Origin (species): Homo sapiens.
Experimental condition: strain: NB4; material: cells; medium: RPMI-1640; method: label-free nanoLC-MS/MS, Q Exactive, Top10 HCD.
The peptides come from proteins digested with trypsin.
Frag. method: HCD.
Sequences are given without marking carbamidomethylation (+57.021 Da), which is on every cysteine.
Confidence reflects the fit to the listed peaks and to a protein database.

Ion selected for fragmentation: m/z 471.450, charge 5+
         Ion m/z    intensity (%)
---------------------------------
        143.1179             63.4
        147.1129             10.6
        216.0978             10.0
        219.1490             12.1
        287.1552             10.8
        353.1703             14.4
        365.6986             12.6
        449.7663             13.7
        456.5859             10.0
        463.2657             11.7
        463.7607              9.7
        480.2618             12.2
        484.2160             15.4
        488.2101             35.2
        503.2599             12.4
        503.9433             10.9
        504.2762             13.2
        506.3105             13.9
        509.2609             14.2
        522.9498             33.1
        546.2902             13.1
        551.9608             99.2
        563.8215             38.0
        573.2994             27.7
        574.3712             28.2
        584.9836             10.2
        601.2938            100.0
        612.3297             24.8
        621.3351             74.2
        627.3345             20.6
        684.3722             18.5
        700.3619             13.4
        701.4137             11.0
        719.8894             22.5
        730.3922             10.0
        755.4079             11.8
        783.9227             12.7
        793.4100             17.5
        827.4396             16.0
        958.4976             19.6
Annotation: 147.1129 is y1 +K; 574.3712 is y5; 684.3722 is y11++; 456.5859 is y11+++; 719.8894 is y12++ +A; 480.2618 is y12+++; 755.4079 is y13++ +A; 503.9433 is y13+++; 783.9227 is y14++ +G; 522.9498 is y14+++; 827.4396 is y15++ +S; 551.9608 is y15+++; 584.9836 is y16+++ +V; 488.2101 is b4; 601.2938 is b5 +L; 700.3619 is b6 +V; 573.2994 is a5; 216.0978 is internal SGA; 504.2762 is y13+++ M+1
Sequence: ERDSLVSGAAHREEELSALRK
Posterior probability: 90%
Elemental formula: C97H165N33O35
Explained intensity: 53%
Species: Homo sapiens
Residues the ladder does not order: E1-S4, H11-L16, S17-R20